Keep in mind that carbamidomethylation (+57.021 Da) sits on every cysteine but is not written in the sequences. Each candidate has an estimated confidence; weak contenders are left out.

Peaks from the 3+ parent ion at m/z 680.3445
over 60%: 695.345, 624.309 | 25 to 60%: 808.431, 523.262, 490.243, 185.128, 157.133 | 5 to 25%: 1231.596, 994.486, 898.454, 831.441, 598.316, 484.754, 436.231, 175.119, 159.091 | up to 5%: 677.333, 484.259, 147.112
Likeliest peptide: LAVQNKDEFGELATSFNR
ID confidence: very high
Modifications: none; Molecular formula: C89H139N25O30; Calculated mass: 2038.0120 Da; Precursor error: -0.1 ppm; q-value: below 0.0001; Source protein: Methyl-accepting chemotaxis protein McpA (mcpA, Q88KP1); Protein positions: 339-356; Species: Pseudomonas putida; Measured neutral mass: 2038.012 Da
What each peak is: 175.119 = y1, 436.231 = y3, 523.262 = y4, 624.309 = y5, 695.345 = y6, 808.431 = y7, 994.486 = y9, 185.128 = b2, 898.454 = b8, 1231.596 = b11, 677.333 = y6-H2O, 157.133 = a2

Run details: The sample is from Pseudomonas putida KT2440. Experimental condition: strain: PaW85 (KT2440 isogenic); material: whole cells; genotype: truA deletion; medium: M9 glucose + casamino acids; time: mid-log phase. The digest was prepared with trypsin. Spectra were acquired on LTQ Orbitrap XL.